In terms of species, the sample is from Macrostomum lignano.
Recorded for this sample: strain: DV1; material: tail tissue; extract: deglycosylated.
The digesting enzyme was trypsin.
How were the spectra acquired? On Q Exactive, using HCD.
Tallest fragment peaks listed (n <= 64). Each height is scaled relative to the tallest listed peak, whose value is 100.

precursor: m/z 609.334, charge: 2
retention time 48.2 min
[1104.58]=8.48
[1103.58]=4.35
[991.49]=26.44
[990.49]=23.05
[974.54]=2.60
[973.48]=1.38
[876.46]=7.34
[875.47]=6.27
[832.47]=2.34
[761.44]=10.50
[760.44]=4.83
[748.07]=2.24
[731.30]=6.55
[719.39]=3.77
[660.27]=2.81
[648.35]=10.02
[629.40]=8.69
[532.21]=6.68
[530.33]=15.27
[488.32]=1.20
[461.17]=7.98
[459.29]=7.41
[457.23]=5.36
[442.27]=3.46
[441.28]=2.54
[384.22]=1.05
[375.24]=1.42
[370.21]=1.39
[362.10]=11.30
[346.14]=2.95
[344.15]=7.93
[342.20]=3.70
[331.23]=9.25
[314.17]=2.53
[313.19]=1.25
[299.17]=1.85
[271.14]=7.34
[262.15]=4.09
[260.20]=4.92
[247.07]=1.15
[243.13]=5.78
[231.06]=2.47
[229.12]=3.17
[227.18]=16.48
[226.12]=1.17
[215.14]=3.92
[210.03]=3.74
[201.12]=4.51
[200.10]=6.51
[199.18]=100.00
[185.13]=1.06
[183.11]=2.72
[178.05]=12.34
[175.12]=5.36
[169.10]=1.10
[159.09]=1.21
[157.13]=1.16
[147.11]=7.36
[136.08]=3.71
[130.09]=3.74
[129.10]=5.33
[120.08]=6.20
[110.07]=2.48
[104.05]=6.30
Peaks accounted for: {"y1 +K": 147.11, "y2 +L": 260.20, "y3 +A": 331.23, "y4 +Q": 459.29, "y5 +A": 530.33, "y6 +V": 629.40, "y7 +M": 760.44, "y8 +D": 875.47, "y9 +D": 990.49, "y10 +I": 1103.58, "b2 +LI": 227.18, "b3 +D": 342.20, "b4 +D": 457.23, "y1-H2O": 129.10, "y1-NH3": 130.09, "y4-H2O": 441.28, "y4-NH3": 442.27, "y9-NH3": 973.48, "a2": 199.18, "int. AL-CO": 157.13, "int. AL": 185.13, "int. AQ": 200.10, "int. ID-CO": 201.12, "int. ID": 229.12, "int. DD": 231.06, "int. DM": 247.07, "int. AQA": 271.14, "int. VAQ": 299.17, "int. QAL": 313.19, "int. IDD": 344.15, "int. DMV": 346.14, "int. DDM": 362.10, "int. VAQA": 370.21, "int. AQAL": 384.22, "int. DDMV": 461.17, "imm. M": 104.05, "y9 iso1": 991.49, "y10 iso1": 1104.58}
Putative IDs:
#1 LIDDMVAQALK at M+1 (prob. 0.90)
Elemental formula: C53H93N13O17S; Intensity explained: 75%; Cleavages seen: 10 of 10; Order not fixed by the main ion series: none